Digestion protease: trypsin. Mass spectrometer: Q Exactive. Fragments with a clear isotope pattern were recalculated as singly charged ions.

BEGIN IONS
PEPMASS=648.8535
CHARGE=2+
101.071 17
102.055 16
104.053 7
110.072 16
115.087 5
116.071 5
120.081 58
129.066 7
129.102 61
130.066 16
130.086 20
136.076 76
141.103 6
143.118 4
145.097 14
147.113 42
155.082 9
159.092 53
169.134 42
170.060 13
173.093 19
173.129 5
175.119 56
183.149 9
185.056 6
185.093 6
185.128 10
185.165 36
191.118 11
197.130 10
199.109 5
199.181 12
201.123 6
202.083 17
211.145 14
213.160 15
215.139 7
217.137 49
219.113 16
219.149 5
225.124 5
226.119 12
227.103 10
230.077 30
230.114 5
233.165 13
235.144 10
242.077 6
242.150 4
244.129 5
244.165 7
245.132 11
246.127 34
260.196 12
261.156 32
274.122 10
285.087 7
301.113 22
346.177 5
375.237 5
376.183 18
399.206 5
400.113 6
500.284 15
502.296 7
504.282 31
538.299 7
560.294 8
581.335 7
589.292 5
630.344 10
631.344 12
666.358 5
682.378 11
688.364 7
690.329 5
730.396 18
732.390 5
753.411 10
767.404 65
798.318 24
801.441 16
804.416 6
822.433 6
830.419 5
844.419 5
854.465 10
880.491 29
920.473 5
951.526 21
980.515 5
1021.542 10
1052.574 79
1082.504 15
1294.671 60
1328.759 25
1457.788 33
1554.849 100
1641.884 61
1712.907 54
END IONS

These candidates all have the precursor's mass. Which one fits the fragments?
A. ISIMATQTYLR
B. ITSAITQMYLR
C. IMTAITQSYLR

IMTAITQSYLR, option C.

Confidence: 99%
Explained peaks: 101.071 (Imm-Q), 104.053 (Imm-M), 136.076 (Imm-Y), 175.119 (y1+), 217.137 (a2+), 245.132 (b2+), 346.177 (b3+), 399.206 (b4-H2O+), 538.299 (y4+), 631.344 (b6+), 666.358 (y5+), 767.404 (y6+), 880.491 (y7+), 951.526 (y8+), 1052.574 (y9+)